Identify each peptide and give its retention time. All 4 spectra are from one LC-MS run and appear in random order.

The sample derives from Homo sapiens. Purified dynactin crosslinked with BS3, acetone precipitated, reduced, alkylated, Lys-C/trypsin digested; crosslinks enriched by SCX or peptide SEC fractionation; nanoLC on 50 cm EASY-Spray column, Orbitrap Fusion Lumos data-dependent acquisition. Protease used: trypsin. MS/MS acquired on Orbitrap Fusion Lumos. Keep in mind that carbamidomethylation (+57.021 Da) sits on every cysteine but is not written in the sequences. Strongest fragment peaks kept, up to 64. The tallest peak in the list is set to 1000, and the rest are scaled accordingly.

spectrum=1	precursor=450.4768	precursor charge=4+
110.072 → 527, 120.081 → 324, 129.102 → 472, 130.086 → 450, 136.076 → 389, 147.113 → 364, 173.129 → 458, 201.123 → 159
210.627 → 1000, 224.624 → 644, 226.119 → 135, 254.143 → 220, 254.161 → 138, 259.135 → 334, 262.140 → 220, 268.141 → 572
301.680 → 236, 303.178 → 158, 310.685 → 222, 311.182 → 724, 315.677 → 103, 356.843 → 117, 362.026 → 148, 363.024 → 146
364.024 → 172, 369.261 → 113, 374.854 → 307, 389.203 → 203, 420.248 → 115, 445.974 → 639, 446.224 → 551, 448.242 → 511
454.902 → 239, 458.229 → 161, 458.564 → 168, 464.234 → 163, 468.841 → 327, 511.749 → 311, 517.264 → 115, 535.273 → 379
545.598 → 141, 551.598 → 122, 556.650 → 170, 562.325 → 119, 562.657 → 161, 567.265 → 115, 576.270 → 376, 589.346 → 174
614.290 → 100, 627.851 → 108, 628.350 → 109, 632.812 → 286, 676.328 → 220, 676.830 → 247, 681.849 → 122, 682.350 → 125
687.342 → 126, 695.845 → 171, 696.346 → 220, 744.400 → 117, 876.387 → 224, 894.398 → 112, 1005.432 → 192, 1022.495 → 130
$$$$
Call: RPGHSLEAEREQFDK, secure, 99%
What each peak is: 147.11 -> y1 +K; 262.14 -> y2 +D; 1022.50 -> y8; 511.75 -> y8^2; 576.27 -> y9^2 +E; 632.81 -> y10^2 +L; 676.33 -> y11^2 +S; 254.16 -> b2 +RP; 311.18 -> b3 +G; 448.24 -> b4 +H; 224.62 -> b4^2; 535.27 -> b5 +S; 268.14 -> b5^2; 389.20 -> b7^2 +LE; 695.85 -> b12^2; 464.23 -> b12^3; 551.60 -> b14^3 +FD; 129.10 -> y1-H2O; 130.09 -> y1-NH3; 567.27 -> y9-H2O^2; 517.26 -> b5-H2O; 259.14 -> b5-H2O^2; 315.68 -> b6-H2O^2; 420.25 -> a4; 445.97 -> parent-H2O^4; 446.22 -> parent-NH3^4; 173.13 -> int(SL-CO); 201.12 -> int(SL); 110.07 -> H immonium; 120.08 -> F immonium; 676.83 -> y11^2 M+1; 696.35 -> b12^2 M+1
RT (min): 23.1

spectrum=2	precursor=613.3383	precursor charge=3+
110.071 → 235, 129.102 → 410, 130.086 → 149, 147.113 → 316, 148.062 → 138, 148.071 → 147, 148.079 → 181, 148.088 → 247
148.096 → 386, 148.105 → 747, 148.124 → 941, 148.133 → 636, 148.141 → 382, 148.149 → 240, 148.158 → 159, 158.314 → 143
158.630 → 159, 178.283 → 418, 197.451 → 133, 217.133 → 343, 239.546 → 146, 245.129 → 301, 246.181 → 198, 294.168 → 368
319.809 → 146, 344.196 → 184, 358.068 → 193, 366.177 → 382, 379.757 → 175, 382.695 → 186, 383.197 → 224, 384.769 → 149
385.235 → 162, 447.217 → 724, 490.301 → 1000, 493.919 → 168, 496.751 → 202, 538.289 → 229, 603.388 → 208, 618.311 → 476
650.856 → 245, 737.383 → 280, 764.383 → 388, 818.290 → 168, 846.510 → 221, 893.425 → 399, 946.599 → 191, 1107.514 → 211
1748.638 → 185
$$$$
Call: HRPFPEEVDKIPFVK, secure, 99%
What each peak is: 147.11 -> y1 +K; 246.18 -> y2 +V; 490.30 -> y4 +PF; 603.39 -> y5 +I; 846.51 -> y7 +DK; 650.86 -> y11^2; 294.17 -> b2 +HR; 538.29 -> b4 +PF; 764.38 -> b6 +PE; 382.70 -> b6^2; 893.43 -> b7 +E; 447.22 -> b7^2; 496.75 -> b8^2 +V; 1107.51 -> b9 +D; 618.31 -> b10^2 +K; 129.10 -> y1-H2O; 130.09 -> y1-NH3; 344.20 -> int(PFV); 110.07 -> H immonium
RT (min): 44.0

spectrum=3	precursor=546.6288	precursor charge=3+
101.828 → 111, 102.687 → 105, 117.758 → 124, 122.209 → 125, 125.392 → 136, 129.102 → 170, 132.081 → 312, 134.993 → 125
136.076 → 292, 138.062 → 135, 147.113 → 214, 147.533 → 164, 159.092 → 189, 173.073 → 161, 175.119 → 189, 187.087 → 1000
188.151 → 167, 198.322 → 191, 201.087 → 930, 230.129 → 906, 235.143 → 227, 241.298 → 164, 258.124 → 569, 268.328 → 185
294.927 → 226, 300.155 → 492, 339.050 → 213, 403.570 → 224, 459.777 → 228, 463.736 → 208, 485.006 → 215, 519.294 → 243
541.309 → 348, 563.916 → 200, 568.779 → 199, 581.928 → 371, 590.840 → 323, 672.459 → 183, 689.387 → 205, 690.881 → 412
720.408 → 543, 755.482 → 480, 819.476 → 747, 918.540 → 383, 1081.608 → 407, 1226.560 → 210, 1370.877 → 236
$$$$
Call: AWAEVYVVAM[+15.9949]NIKK, secure, 99%
What each peak is: 147.11 -> y1 +K; 720.41 -> y6; 819.48 -> y7 +V; 918.54 -> y8 +V; 459.78 -> y8^2; 1081.61 -> y9 +Y; 541.31 -> y9^2; 590.84 -> y10^2 +V; 690.88 -> y12^2 +AE; 258.12 -> b2 +AW; 129.10 -> y1-H2O; 755.48 -> y7-CH4SO; 230.13 -> a2; 300.16 -> int(AEV); 136.08 -> Y immonium; 159.09 -> W immonium
RT (min): 53.9

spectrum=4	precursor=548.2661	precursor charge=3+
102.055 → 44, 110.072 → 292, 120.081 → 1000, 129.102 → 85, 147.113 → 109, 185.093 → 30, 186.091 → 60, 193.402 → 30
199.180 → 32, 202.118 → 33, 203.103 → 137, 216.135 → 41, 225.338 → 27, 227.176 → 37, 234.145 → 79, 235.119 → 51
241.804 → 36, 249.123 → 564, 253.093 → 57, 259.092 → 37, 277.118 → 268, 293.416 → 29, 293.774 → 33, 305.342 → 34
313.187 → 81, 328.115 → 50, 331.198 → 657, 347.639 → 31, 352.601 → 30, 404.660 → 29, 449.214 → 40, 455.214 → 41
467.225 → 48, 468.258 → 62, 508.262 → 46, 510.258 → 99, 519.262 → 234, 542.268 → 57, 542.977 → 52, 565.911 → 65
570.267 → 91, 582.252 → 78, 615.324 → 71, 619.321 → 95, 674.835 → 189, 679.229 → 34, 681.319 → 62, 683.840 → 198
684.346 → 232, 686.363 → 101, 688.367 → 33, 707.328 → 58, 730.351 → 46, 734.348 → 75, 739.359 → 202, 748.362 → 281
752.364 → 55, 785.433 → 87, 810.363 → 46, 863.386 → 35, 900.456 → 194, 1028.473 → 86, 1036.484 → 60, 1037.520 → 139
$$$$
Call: FEESIHDVAFHPSK, secure, 99%
What each peak is: 147.11 -> y1 +K; 234.15 -> y2 +S; 331.20 -> y3 +P; 468.26 -> y4 +H; 615.32 -> y5 +F; 686.36 -> y6 +A; 785.43 -> y7 +V; 900.46 -> y8 +D; 1037.52 -> y9 +H; 519.26 -> y9^2; 619.32 -> y11^2 +SI; 683.84 -> y12^2 +E; 748.36 -> y13^2 +E; 277.12 -> b2 +FE; 1028.47 -> b9; 129.10 -> y1-H2O; 216.14 -> y2-H2O; 313.19 -> y3-H2O; 510.26 -> y9-H2O^2; 674.84 -> y12-H2O^2; 739.36 -> y13-H2O^2; 249.12 -> a2; 542.27 -> parent-H2O^3; 185.09 -> int(PS); 235.12 -> int(HP); 253.09 -> int(HD); 259.09 -> int(EE); 467.23 -> int(ESIH); 102.06 -> E immonium; 110.07 -> H immonium; 120.08 -> F immonium; 684.35 -> y12^2 M+1
RT (min): 31.8